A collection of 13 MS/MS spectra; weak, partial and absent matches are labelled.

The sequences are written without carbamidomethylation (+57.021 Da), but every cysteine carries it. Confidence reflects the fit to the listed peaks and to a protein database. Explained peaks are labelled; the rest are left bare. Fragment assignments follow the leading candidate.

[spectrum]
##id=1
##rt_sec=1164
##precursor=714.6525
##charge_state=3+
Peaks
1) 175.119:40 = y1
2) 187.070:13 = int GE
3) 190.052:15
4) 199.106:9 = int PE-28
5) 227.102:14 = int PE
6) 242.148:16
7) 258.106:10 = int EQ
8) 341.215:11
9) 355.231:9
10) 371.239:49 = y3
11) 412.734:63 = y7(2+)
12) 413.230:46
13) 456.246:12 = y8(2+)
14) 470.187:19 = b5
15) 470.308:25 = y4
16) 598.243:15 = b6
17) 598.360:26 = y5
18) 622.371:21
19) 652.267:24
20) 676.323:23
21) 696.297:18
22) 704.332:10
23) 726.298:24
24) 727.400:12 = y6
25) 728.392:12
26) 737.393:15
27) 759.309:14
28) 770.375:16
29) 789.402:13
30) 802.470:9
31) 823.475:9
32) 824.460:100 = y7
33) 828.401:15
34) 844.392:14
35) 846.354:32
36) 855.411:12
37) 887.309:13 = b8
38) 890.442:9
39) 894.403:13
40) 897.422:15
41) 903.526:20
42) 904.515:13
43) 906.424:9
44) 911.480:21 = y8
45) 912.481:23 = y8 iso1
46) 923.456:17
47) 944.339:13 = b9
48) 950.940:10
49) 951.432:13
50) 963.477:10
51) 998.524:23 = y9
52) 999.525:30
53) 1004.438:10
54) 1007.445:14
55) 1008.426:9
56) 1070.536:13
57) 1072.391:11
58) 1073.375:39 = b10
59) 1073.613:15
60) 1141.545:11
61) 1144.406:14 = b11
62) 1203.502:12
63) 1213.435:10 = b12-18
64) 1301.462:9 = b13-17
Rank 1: PGEGEQQ[Deamidated]CGEASSPEQVPVR
Reliability: good, 95%

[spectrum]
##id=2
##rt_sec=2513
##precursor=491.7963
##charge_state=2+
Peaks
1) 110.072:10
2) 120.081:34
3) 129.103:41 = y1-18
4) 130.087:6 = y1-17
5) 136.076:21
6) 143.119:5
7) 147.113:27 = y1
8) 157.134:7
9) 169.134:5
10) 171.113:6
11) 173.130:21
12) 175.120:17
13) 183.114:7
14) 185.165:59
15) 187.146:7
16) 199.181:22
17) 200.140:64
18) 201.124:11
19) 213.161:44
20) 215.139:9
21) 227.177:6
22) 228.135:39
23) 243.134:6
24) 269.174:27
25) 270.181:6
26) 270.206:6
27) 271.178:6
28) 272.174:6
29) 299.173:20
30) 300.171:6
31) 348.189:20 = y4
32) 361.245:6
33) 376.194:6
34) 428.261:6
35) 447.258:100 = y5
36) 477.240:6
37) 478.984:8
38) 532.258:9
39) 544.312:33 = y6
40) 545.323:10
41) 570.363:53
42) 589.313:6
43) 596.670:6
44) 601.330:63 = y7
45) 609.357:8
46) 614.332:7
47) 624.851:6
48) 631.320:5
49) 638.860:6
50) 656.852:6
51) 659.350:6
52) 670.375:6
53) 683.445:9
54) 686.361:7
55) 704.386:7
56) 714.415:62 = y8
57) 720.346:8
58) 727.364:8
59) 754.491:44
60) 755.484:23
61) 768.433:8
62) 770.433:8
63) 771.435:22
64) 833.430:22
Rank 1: [Acetyl]-LLLGPVGSGK
Reliability: good, 90%

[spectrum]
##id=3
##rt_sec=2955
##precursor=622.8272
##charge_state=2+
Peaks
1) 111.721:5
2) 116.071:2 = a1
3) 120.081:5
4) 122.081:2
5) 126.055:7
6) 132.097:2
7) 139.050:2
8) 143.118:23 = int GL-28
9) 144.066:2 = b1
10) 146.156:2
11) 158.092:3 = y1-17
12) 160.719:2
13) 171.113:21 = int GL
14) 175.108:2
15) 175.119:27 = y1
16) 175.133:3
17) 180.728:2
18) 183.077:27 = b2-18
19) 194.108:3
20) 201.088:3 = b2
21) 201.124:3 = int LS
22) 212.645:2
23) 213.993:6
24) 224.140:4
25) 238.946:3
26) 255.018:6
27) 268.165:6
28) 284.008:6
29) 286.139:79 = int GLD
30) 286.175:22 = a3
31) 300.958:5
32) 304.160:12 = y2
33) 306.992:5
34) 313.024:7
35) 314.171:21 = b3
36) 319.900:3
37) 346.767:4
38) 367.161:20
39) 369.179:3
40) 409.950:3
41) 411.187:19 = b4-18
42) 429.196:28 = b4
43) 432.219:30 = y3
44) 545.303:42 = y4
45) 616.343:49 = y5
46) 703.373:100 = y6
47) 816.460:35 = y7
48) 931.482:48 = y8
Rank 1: [Acetyl]-TGLDLSAIQER
Reliability: firm, 99%

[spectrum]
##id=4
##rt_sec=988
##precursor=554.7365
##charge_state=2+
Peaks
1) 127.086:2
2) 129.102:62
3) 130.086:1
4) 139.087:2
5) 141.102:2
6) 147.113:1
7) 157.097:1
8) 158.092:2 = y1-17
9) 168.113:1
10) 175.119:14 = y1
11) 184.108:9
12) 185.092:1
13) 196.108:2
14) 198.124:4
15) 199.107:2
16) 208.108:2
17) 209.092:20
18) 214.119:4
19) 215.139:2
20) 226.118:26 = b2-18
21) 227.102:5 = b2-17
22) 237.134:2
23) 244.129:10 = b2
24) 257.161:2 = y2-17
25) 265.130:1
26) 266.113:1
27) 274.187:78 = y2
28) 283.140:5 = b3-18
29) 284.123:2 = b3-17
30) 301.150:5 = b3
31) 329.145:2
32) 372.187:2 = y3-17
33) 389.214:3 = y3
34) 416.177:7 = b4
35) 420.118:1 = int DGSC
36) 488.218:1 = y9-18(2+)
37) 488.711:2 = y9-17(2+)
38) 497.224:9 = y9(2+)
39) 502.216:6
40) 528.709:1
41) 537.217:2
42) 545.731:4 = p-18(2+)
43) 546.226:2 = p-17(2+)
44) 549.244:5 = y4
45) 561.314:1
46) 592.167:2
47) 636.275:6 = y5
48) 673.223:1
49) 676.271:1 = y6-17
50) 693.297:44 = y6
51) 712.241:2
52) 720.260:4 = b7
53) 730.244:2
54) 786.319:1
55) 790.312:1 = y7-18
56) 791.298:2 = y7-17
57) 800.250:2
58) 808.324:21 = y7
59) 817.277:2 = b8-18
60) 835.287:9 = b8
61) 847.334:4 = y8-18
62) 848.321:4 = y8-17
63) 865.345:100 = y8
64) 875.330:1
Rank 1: DKGDGSCDVR
Reliability: firm, 99%

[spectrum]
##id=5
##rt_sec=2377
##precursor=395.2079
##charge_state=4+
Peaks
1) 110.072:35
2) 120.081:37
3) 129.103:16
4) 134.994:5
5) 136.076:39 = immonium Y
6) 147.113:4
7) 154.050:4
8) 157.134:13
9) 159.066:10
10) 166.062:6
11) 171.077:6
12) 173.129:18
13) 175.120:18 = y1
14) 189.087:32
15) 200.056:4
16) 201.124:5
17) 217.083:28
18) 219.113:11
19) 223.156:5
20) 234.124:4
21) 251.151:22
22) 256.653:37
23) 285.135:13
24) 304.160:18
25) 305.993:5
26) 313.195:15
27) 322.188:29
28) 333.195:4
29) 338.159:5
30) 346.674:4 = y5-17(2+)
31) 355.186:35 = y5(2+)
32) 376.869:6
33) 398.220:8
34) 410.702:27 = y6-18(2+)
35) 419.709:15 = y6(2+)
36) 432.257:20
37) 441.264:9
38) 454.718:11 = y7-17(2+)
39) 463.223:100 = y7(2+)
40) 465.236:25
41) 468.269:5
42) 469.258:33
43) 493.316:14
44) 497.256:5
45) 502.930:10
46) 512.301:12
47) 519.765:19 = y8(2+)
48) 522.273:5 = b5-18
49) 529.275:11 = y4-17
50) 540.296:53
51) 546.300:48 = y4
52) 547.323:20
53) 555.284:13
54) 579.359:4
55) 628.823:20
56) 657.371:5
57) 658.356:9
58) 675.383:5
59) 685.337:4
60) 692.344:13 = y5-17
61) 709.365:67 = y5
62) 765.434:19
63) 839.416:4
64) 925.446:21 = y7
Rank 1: [Carbamyl]-PDVGKLSEYRQSR
Reliability: firm, 99%

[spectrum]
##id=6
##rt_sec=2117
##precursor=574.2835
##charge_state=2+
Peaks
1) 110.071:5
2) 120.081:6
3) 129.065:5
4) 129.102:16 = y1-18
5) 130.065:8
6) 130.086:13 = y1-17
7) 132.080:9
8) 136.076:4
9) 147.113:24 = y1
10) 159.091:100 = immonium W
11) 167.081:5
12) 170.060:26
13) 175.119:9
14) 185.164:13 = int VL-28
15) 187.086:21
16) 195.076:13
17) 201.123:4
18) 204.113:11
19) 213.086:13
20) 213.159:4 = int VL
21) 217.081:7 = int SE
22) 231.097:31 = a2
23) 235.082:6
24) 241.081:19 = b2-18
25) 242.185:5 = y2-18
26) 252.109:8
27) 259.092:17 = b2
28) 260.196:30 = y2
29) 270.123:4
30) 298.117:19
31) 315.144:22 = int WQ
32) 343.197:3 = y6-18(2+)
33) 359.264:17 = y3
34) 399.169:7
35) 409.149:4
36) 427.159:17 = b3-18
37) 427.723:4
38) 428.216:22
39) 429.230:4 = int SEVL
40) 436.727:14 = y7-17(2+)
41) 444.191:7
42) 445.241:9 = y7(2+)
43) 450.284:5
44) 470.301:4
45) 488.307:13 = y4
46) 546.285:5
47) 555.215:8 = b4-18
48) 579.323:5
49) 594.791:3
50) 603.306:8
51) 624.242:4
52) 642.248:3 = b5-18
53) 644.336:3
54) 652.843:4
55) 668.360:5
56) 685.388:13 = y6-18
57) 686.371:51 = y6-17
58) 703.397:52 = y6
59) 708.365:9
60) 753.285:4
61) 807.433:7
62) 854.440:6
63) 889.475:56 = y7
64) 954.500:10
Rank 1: EEWQSEVLK
Reliability: firm, 99%

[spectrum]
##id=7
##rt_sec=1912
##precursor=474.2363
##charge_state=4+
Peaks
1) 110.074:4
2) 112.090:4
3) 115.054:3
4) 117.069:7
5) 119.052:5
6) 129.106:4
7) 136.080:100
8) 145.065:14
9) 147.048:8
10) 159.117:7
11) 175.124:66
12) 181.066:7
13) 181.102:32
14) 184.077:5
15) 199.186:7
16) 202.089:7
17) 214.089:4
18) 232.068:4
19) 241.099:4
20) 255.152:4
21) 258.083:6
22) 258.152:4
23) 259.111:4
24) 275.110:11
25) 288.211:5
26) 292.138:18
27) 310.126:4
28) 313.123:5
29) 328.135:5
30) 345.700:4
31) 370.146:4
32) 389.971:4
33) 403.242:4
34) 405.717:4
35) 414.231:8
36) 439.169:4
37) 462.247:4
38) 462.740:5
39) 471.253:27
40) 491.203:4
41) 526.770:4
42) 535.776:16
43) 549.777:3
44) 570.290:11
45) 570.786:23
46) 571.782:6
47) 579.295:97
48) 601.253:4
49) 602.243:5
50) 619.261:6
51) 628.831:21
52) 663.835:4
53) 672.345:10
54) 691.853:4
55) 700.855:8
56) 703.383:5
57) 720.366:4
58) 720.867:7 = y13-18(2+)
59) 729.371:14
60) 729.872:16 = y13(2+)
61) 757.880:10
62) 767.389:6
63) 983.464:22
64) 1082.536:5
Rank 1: YQSGGGSVSENHM[Oxidation]RKKL
Reliability: tentative, 55%

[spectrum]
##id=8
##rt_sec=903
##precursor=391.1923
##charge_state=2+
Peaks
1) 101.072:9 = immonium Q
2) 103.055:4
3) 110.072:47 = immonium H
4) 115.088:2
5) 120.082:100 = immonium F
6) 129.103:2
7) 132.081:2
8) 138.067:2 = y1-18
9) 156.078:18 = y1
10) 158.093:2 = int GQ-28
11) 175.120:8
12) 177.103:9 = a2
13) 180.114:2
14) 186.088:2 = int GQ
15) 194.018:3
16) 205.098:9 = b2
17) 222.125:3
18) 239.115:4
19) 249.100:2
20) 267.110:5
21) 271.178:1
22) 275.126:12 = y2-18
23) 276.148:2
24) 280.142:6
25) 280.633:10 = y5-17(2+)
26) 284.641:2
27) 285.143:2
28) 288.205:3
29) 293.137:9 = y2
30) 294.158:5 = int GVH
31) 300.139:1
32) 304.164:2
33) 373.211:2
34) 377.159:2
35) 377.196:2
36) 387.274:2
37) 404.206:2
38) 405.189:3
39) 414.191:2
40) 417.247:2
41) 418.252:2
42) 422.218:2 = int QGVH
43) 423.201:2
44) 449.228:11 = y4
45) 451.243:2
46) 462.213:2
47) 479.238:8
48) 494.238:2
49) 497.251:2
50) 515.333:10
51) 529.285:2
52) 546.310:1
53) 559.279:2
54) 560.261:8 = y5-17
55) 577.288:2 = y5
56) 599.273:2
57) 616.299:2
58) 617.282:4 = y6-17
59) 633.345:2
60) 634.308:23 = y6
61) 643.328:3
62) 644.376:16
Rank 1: FGQGVHH
Reliability: firm, 98%

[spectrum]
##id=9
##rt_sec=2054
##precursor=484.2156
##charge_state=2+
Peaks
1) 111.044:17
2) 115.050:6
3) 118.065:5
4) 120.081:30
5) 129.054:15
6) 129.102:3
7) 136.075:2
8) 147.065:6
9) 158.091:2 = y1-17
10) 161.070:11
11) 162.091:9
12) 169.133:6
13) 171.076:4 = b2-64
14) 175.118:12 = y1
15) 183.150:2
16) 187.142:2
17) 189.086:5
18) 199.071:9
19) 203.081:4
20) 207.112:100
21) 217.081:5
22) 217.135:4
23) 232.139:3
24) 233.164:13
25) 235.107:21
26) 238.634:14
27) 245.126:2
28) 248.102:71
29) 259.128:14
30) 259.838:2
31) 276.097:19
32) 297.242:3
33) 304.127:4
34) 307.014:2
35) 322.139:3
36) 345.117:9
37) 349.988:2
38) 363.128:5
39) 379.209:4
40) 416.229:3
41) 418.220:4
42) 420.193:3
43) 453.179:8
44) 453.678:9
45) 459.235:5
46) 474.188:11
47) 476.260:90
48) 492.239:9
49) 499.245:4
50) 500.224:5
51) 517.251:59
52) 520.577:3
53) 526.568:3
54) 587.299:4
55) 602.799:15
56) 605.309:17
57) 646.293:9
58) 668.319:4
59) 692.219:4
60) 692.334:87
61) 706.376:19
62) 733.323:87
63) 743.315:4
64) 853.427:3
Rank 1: M[Oxidation]SSEPGSTR
Reliability: tentative, 40%

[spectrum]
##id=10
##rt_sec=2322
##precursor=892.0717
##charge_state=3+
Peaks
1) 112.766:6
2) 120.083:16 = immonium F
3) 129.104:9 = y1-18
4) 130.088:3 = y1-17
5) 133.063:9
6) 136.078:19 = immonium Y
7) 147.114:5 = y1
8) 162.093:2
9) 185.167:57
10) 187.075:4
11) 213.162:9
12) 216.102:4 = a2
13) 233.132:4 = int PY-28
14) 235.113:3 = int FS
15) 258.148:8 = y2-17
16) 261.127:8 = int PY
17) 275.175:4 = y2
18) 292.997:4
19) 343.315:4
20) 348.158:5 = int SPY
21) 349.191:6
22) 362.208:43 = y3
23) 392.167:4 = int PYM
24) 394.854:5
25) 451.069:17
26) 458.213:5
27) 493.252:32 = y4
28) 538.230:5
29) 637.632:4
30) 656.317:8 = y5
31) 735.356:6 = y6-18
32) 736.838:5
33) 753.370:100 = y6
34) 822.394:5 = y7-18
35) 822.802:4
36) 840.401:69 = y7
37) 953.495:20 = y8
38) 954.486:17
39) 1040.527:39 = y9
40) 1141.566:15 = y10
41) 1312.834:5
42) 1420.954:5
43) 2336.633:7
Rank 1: [Acetyl]-NSSSNIHKFSNCDTSLSPYMSQK
Reliability: good, 90%

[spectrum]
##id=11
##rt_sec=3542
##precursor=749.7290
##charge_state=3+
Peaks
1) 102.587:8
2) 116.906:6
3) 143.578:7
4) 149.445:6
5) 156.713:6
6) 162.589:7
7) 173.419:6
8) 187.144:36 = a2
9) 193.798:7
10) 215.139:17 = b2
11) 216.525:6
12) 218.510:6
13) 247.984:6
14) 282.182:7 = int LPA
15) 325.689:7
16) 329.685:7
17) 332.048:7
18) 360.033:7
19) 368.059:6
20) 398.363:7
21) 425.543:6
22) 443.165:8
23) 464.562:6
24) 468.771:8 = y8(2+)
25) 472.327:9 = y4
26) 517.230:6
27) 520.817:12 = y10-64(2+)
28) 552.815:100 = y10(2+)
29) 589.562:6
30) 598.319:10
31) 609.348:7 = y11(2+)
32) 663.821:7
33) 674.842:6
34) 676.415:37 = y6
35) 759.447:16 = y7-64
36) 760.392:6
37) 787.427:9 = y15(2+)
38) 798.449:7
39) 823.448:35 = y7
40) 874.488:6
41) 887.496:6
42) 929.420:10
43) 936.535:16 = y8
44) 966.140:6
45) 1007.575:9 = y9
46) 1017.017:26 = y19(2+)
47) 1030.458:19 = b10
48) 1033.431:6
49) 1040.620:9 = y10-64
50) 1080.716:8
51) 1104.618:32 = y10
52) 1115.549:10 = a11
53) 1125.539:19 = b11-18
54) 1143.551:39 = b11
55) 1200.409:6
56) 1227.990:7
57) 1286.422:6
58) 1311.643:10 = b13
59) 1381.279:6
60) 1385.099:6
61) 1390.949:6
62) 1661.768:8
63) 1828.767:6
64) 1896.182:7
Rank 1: TLDDTKPDGSLPAIM[Oxidation]GFILAR
Reliability: good, 90%

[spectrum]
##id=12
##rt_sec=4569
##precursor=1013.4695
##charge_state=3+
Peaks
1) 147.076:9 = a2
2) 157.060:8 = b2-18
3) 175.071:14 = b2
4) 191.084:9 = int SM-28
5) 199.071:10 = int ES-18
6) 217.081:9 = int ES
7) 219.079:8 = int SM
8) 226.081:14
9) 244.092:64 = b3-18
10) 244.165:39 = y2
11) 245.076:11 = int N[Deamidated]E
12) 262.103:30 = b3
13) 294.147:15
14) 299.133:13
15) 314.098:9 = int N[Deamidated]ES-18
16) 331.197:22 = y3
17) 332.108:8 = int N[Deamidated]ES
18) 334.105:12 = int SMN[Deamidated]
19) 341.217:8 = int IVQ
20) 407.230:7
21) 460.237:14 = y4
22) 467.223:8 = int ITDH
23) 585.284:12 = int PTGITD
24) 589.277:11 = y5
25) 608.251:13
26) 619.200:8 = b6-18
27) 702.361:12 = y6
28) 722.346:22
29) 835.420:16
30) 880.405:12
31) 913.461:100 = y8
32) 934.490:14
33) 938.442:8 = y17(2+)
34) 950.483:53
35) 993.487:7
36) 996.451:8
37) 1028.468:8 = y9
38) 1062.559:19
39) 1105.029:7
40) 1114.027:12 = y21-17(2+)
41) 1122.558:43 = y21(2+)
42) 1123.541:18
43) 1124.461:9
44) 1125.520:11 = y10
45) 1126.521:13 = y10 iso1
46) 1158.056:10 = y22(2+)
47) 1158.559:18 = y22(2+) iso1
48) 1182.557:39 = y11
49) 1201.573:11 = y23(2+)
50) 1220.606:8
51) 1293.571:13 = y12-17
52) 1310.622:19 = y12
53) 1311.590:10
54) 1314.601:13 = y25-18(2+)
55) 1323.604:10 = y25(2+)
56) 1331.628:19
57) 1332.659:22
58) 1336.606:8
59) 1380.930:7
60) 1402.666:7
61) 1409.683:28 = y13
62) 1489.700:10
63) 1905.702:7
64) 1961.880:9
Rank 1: SSSMN[Deamidated]ESAPTGITDHIVQGPDPNLEESPK
Reliability: good, 95%

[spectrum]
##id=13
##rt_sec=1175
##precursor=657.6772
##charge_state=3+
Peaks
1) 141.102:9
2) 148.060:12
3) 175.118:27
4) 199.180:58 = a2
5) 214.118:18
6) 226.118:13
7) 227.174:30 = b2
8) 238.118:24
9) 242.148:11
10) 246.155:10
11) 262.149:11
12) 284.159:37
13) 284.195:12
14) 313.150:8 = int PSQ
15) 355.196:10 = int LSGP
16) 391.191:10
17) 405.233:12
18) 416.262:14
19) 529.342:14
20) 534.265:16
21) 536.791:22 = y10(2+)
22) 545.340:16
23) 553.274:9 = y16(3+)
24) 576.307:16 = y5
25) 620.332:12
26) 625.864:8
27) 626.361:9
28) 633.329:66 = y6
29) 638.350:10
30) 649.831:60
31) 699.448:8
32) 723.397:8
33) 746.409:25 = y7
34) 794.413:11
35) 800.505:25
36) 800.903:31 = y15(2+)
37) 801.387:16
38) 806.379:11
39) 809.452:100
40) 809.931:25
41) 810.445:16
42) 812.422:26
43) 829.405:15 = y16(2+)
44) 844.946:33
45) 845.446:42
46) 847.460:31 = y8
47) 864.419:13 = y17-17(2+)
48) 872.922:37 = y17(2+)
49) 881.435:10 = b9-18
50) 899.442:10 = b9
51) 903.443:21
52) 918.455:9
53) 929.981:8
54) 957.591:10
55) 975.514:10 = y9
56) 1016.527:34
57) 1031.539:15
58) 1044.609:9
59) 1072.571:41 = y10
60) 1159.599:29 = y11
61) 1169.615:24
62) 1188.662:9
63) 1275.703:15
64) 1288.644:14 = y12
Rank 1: LLSGPSQESPQTLGKESRG
Reliability: firm, 99%

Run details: Sampled organism(s): Homo sapiens. Method used for fragmentation: HCD.